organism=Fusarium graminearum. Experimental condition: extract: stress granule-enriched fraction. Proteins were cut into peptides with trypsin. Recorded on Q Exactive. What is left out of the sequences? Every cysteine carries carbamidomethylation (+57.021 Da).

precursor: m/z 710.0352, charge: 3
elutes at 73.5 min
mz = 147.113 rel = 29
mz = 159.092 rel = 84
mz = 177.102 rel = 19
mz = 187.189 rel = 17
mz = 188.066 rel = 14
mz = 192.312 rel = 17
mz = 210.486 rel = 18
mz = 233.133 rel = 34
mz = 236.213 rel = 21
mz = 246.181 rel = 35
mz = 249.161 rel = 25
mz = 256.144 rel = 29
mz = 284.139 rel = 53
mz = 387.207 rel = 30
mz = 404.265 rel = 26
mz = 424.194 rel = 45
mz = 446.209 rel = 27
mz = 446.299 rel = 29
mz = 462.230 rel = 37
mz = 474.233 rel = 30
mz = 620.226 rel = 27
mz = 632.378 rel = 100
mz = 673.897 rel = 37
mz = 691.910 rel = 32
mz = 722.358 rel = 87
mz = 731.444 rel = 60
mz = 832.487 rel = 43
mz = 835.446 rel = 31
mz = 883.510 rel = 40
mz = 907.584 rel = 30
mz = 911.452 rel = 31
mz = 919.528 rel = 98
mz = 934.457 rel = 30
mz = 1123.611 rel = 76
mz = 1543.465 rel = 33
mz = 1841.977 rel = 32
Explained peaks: 147.113 -> y1, 159.092 -> Imm-W, 246.181 -> y2, 249.161 -> a2, 256.144 -> internal PW-CO, 284.139 -> internal PW, 387.207 -> internal TVW, 424.194 -> b3, 446.209 -> internal M(+15.99)INA, 446.299 -> y4, 474.233 -> internal STVW, 632.378 -> y5, 722.358 -> b6, 731.444 -> y6, 832.487 -> y7, 919.528 -> y8, 1123.611 -> y10
Best match: LYM(+15.99)INAPWGFSTVWSIVK
Estimated confidence: 99%
Mods: oxidation on M3
Calculated monoisotopic mass: 2127.0863 Da
Precursor error: -1.2 ppm
Protein match: CRAL-TRIO domain-containing protein (FUG_LOCUS296808, A0A2H3H1N8)
Location: 210-227